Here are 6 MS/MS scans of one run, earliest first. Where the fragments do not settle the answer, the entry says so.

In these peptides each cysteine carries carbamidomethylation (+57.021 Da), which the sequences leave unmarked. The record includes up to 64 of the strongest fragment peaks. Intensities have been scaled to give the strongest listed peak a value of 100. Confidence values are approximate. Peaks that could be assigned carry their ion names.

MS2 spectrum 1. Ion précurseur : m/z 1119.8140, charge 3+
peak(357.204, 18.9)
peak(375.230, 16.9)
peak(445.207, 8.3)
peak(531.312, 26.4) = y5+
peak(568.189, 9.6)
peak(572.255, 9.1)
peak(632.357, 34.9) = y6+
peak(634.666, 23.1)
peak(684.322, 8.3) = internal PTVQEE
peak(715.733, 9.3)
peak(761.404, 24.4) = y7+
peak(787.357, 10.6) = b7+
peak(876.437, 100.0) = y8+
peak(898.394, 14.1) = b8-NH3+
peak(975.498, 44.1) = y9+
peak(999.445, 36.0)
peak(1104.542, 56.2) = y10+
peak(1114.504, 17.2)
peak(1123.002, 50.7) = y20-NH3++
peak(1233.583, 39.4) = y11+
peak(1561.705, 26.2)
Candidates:
1. SNIQENTQT(ph)PTVQEESEEEEVDETGVEVK - possible, 50%
2. SNIQENTQTPTVQEES(ph)EEEEVDETGVEVK - unlikely, 25%
3. SNIQENTQTPT(ph)VQEESEEEEVDETGVEVK - unlikely, 15%
4. something unlisted - unlikely, 10%
Same sequence; the site is what is uncertain.

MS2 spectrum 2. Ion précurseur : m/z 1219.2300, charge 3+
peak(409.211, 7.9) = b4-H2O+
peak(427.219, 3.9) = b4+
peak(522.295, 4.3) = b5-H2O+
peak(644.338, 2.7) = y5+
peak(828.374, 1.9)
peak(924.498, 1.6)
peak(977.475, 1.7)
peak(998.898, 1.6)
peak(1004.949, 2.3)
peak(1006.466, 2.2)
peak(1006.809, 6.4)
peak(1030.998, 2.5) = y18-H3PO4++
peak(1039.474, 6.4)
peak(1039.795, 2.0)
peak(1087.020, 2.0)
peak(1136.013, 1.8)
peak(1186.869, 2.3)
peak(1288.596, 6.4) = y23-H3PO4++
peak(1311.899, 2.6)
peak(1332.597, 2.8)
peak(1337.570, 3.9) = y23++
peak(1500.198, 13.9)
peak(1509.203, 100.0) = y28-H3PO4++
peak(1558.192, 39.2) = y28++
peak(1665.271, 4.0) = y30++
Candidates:
1. DLPTIPGVTSPSSDEPPMEASQSHLRNS(ph)PEDKR via the M+1 peak - unlikely, 35%
2. DLPTIPGVTSPSSDEPPMEASQS(ph)HLRNSPEDKR via the M+1 peak - unlikely, 10%
3. DLPTIPGVTSPSSDEPPMEAS(ph)QSHLRNSPEDKR via the M+1 peak - unlikely, 10%
4. something unlisted - possible, 45%
Same sequence; the site is what is uncertain.

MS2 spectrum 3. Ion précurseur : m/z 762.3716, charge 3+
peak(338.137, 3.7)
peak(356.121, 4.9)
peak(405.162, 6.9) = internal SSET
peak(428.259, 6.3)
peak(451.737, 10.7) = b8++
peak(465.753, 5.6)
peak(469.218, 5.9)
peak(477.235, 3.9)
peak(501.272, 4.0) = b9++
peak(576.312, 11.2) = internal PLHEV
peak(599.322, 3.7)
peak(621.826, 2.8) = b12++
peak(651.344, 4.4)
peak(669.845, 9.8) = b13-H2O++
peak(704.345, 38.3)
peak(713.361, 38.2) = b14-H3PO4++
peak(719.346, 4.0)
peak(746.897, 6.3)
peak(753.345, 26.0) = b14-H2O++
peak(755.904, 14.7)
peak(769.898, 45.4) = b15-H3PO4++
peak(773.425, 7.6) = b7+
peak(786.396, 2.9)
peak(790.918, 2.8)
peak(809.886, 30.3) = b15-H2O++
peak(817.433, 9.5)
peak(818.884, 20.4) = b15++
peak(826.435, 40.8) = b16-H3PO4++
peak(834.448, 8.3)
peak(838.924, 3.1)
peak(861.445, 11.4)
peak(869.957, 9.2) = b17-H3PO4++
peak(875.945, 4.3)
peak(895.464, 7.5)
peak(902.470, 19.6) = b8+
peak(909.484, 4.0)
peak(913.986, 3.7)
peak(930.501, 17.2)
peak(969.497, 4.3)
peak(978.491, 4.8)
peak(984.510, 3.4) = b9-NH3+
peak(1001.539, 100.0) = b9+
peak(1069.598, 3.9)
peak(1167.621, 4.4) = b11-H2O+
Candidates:
1. APEKPLHEVPSGNS(ph)LLSSETI - possible, 55%
2. APEKPLHEVPS(ph)GNSLLSSETI - unlikely, 30%
Same sequence; the site is what is uncertain.

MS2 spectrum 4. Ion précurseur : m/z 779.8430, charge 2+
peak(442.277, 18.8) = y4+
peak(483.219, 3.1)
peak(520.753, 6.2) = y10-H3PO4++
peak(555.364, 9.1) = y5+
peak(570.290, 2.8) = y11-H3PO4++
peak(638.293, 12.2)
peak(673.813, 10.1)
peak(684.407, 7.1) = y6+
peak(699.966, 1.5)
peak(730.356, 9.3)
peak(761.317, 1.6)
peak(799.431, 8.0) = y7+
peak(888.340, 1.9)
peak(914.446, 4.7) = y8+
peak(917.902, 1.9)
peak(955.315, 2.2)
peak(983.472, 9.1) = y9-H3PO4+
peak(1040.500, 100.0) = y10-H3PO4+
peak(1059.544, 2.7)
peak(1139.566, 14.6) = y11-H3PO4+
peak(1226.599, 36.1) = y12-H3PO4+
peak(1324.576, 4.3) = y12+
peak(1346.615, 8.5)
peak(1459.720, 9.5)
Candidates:
1. SFSVGS(ph)DDELGPIR - confident, 98%
Precursor mass error: +0.1 ppm
Matched intensity: 77%
Cleavage: one end was not made by the enzyme

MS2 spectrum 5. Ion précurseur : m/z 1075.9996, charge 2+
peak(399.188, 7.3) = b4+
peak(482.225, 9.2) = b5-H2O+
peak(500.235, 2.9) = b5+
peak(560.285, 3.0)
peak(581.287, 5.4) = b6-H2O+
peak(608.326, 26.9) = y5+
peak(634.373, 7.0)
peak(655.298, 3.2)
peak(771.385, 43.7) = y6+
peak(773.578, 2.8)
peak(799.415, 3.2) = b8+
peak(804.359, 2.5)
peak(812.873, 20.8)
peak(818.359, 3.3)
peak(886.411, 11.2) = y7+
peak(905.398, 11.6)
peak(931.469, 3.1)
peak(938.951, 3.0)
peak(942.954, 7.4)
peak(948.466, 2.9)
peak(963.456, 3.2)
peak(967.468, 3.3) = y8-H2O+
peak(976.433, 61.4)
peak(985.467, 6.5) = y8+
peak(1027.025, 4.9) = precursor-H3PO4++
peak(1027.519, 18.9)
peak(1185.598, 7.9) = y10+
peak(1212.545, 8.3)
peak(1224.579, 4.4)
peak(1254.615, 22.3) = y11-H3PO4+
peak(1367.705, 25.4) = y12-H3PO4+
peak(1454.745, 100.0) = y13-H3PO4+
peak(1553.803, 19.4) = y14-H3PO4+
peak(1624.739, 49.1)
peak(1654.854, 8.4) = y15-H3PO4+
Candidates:
1. PTEATVSLS(ph)SLVDYPHQAR - probable, 85%
2. something unlisted - unlikely, 15%
Precursor mass error: -9.2 ppm
Matched intensity: 59%

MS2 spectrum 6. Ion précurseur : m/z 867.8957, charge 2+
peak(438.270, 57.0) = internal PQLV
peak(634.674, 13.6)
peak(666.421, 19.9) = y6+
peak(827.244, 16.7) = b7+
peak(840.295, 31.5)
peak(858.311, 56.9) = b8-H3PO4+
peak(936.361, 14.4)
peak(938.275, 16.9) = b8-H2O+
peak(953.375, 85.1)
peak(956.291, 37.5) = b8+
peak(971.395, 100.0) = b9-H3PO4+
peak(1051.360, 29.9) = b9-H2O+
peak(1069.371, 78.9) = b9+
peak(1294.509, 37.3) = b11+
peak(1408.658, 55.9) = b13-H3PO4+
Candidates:
1. ATNES(ph)EDEIPQLVPI - likely, 65%
2. AT(ph)NESEDEIPQLVPI - unlikely, 25%
Same sequence; the site is what is uncertain.

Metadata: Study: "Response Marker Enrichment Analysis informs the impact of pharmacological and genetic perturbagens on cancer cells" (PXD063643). Sample species: Homo sapiens. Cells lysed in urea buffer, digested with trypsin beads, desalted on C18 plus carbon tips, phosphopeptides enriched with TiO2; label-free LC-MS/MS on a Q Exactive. Conditions of this sample: strain: MV4-11; material: acute myeloid leukaemia cell line cells; health: acute myeloid leukaemia; treatment: cytarabine; dose: 2 µM; time: 6 h; extract: phosphopeptide enrichment (TiO2). The enzyme used for digestion was trypsin. Measurements were performed with Q Exactive as the instrument.